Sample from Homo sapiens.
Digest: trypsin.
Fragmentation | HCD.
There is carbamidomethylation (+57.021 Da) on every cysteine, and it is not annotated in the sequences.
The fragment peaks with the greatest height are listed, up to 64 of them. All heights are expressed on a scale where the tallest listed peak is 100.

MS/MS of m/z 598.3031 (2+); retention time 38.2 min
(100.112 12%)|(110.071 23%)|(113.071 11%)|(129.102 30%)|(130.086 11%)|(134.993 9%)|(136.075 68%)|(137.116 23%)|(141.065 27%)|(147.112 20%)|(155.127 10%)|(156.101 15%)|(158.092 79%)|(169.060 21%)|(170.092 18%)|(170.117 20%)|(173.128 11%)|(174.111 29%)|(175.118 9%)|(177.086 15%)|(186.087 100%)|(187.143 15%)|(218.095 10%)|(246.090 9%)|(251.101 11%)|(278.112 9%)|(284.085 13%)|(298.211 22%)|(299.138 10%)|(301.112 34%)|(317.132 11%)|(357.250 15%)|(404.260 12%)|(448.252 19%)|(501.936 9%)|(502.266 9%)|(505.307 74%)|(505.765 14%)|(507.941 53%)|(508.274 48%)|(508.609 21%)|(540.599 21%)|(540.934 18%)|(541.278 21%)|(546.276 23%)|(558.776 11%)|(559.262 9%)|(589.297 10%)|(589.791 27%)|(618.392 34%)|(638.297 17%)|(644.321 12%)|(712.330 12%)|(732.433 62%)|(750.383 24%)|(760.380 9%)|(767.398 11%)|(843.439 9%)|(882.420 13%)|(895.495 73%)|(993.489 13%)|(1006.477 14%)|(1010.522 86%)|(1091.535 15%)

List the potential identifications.
* NADYNITTRK, 0.99

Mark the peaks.
186.087 = b_2, 1010.522 = y_8, 158.092 = a_2, 505.307 = y_4, 895.495 = y_7, 136.075 = imm. Y, 732.433 = y_6, 301.112 = b_3, 618.392 = y_5, 129.102 = y_1-18, 589.791 = precursor-17^2, 541.278 = y_9^2, 169.060 = b_2-17, 147.112 = y_1, 448.252 = y_7^2, 505.765 = y_8^2, 284.085 = b_3-17, 993.489 = y_8-17, 404.260 = y_3, 130.086 = y_1-17, 589.297 = precursor-18^2, 278.112 = internal YN